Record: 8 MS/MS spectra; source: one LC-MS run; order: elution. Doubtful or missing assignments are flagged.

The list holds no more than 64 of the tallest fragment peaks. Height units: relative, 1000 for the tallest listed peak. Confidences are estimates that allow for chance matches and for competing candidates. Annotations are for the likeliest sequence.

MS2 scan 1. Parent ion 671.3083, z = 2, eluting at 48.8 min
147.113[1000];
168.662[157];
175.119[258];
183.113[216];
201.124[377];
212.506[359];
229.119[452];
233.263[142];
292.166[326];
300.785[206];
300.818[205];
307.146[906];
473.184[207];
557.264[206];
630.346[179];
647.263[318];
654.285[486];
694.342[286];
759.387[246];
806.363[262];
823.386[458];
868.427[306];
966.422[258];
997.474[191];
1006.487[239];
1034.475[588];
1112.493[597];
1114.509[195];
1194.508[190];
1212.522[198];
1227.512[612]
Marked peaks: y(1) = 147.113; a(2) = 201.124; b(2) = 229.119; y(2) = 307.146; b(4) = 473.184; y(6) = 868.427; y(7) = 997.474; b(8) = 1034.475; y(8) = 1112.493; b(9) = 1194.508; y(9) = 1227.512
Peptide: IDDEIRYEC[Carbamidomethyl]K at M+1 (high)
Formula: C56H89N15O21S; Calculated mass: 1339.6078 Da; Intensity explained: 51%; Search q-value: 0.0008; Order not shown by the fragments: I5-E8

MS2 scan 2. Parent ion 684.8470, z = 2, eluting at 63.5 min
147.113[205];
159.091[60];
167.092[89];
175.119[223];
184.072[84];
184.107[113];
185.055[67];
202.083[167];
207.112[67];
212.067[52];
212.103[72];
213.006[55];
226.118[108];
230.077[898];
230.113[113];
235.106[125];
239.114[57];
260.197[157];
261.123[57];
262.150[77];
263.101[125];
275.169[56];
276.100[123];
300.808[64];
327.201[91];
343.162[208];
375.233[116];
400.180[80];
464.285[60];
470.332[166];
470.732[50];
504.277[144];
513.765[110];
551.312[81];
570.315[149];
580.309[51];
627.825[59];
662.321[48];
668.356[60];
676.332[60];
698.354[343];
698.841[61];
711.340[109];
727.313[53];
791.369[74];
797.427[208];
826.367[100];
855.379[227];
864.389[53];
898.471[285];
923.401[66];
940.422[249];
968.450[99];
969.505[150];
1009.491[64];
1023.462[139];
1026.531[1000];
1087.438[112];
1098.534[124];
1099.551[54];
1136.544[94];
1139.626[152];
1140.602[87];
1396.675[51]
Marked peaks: y(1) = 175.119; a(2) = 202.083; b(2)-H2O = 212.067; internal-GAT-H2O = 212.103; b(2) = 230.077; internal-GAT = 230.113; y(2) = 262.150; b(3) = 343.162; y(3) = 375.233; b(4) = 400.180; y(4) = 504.277; y(9)++ = 513.765; y(10)++ = 570.315; y(11)++ = 627.825; precursor-NH3++ = 676.332; y(5) = 698.354; y(6) = 797.427; y(7) = 898.471; y(8) = 969.505; y(9)-NH3 = 1009.491; y(9) = 1026.531; y(10) = 1139.626
Peptide: NDIGATVH[Carbamidomethyl]ELSR (moderate)

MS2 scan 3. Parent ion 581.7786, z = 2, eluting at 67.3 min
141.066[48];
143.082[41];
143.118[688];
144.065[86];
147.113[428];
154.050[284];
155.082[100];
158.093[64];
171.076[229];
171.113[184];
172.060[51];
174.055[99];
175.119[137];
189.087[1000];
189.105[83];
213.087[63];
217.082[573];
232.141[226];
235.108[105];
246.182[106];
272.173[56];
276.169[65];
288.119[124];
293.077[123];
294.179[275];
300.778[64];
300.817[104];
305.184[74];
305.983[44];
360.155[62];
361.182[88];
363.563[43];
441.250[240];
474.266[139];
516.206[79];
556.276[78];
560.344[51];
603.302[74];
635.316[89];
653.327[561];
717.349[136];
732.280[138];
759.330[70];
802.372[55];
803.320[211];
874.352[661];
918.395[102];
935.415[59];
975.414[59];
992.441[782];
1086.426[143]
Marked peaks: a(2) = 143.118; y(1)-NH3 = 158.093; b(2) = 171.113; y(1) = 175.119; y(2) = 232.141; y(3) = 361.182; y(4) = 474.266; y(5) = 603.302; y(6) = 717.349; b(7) = 802.372; y(7)-NH3 = 918.395; y(7) = 935.415; y(8)-NH3 = 975.414; y(8) = 992.441
Peptide: AVGW[Dioxidation]NELEGR (high)
Formula: C49H75N15O18; Calculated mass: 1161.5415 Da; Precursor mass error: +1.0 ppm; Intensity explained: 30%; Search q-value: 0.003; Order not shown by the fragments: A1-V2

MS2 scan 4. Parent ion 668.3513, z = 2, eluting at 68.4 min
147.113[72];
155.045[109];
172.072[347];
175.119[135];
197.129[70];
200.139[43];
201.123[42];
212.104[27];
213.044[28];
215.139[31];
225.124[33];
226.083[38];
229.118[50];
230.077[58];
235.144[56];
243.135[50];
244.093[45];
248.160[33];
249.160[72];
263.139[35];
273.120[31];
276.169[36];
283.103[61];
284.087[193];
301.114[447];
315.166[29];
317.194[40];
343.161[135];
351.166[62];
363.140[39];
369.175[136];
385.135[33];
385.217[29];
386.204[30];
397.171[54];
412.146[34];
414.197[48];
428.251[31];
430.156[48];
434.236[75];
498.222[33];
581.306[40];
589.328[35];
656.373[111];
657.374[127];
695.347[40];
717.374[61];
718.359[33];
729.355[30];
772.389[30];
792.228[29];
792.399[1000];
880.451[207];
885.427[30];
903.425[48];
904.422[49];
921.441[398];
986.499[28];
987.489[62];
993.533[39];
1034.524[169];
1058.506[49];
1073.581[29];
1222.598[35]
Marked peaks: y(1) = 147.113; a(2) = 201.123; b(2) = 229.118; y(2) = 248.160; a(3) = 315.166; b(3) = 343.161; y(5) = 589.328; b(6)-H2O = 729.355; y(7) = 880.451; y(8) = 993.533; y(10) = 1222.598
Peptide: LN[Deamidated]NIYQNNLTK (moderate)

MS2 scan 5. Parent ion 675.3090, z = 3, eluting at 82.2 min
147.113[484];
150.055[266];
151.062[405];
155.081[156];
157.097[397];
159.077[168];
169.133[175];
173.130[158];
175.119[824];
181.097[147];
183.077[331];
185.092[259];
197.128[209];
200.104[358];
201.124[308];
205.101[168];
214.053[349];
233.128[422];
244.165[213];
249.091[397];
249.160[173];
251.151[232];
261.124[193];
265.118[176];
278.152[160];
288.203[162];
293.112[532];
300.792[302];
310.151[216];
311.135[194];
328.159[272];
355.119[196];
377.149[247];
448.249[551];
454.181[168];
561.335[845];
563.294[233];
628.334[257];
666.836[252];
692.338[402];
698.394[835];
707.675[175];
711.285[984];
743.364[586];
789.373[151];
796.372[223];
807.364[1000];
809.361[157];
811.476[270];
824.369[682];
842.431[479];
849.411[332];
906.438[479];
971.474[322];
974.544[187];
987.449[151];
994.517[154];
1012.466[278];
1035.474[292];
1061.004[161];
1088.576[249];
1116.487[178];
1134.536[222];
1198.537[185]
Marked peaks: y(1) = 175.119; y(2) = 288.203; b(3) = 355.119; b(4) = 454.181; y(4) = 563.294; y(5) = 692.338; b(7) = 711.285; y(6)-CH4SO = 743.364; a(8) = 796.372; y(6) = 807.364; b(8) = 824.369; y(7)-CH4SO = 842.431; y(7) = 906.438; y(8)-CH4SO = 971.474; y(8) = 1035.474; b(10) = 1116.487; y(9)-CH4SO = 1134.536; y(9) = 1198.537
Peptide: GHC[Carbamidomethyl]VAGEIYEVDEQM[Oxidation]LR at M+2 (very high)
Formula: C84H132N24O30S2; Calculated mass: 2020.8983 Da; Intensity explained: 37%; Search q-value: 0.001; Order not shown by the fragments: G1-C3, A5-E7, Q14-M15

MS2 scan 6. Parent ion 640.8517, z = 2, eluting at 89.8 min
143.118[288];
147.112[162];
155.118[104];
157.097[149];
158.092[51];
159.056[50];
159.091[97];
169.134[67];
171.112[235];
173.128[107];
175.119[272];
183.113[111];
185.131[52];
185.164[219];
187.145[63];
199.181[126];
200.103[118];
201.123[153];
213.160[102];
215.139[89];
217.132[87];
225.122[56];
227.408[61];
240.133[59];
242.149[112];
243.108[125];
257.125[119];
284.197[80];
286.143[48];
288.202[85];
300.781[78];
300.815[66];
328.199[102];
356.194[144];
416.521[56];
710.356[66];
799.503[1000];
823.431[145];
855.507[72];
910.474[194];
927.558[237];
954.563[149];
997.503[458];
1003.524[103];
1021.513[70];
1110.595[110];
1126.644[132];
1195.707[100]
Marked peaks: a(2) = 143.118; y(1)-NH3 = 158.092; b(2) = 171.112; y(1) = 175.119; b(3) = 284.197; y(2) = 288.202; y(6) = 710.356; y(7) = 823.431; y(8) = 910.474; y(9) = 997.503; y(10) = 1110.595
Peptide: GLLSSLD[Dehydrated]HTSIR (low) / GLLSSLDHT[Dehydrated]SIR (very low) / GLLSSLDHTS[Dehydrated]IR (very low)
The doubt is over which residue is modified.

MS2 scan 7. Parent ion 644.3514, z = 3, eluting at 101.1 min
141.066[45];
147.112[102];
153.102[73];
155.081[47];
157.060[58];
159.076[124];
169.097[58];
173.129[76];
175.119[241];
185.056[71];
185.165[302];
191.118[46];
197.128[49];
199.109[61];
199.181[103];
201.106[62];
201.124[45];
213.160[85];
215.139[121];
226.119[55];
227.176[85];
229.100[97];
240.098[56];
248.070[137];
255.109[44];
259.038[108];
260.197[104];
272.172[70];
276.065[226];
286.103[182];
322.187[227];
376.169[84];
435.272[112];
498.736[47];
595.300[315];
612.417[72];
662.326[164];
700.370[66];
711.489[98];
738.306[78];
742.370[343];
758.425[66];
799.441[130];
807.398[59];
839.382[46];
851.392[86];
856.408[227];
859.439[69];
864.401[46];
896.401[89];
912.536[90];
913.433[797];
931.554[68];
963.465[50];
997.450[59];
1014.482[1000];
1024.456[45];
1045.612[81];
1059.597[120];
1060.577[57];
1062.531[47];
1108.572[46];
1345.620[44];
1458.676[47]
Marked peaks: y(1) = 147.112; a(2) = 185.165; b(2) = 213.160; y(2) = 260.197; y(16)++ = 859.439
Peptide: VLSDLGEGEKVSDDIIIK at M+1 (low)

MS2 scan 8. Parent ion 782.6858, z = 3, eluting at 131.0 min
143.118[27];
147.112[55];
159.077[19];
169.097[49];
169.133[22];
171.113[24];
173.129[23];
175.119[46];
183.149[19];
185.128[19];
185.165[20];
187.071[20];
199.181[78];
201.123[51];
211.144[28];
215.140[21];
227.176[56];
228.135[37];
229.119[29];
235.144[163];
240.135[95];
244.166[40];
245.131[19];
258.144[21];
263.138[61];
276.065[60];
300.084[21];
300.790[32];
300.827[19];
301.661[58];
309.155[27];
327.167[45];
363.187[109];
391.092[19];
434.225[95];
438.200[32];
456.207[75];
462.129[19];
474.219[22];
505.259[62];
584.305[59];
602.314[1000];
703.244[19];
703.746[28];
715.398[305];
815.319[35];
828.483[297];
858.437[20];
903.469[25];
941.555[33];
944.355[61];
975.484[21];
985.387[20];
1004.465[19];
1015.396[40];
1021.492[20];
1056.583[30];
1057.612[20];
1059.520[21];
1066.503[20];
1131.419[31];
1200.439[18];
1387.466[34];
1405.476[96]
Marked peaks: y(1) = 147.112; internal-AS = 159.077; internal-PA = 169.097; internal-SI-CO = 173.129; internal-IP-CO = 183.149; internal-AD = 187.071; internal-IL-CO = 199.181; internal-SI = 201.123; internal-IP = 211.144; internal-IL = 227.176; internal-DI = 229.119; a(2) = 235.144; internal-PAA = 240.135; b(2)-H2O = 245.131; y(2)-H2O = 258.144; b(2) = 263.138; internal-DC[Carbamidomethyl] = 276.065; y(6)++ = 301.661; internal-PAAS = 327.167; y(3) = 363.187; internal-DC[Carbamidomethyl]D = 391.092; y(4) = 434.225; internal-PAASE = 456.207; internal-ADC[Carbamidomethyl]D = 462.129; y(5) = 505.259; y(6)-H2O = 584.305; y(6) = 602.314; y(7) = 715.398; b(7) = 815.319; y(8) = 828.483; y(9) = 941.555; b(8) = 944.355; b(9) = 1015.396; y(10) = 1056.583; b(12)-H2O = 1387.466; b(12) = 1405.476
Peptide: VYEGSILEADC[Carbamidomethyl]DILIPAASEK with an iron(III) ion in place of three protons (+52.911 Da); the site is not settled (high)

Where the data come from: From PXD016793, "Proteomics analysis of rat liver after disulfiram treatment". Sample organism: Rattus norvegicus. The sample: strain: Sprague-Dawley; material: liver; treatment: disulfiram; dose: 100 mg/kg body weight; medium: standard diet; time: 12 weeks. Protease used: trypsin. Instrument and fragmentation method: Q Exactive, HCD.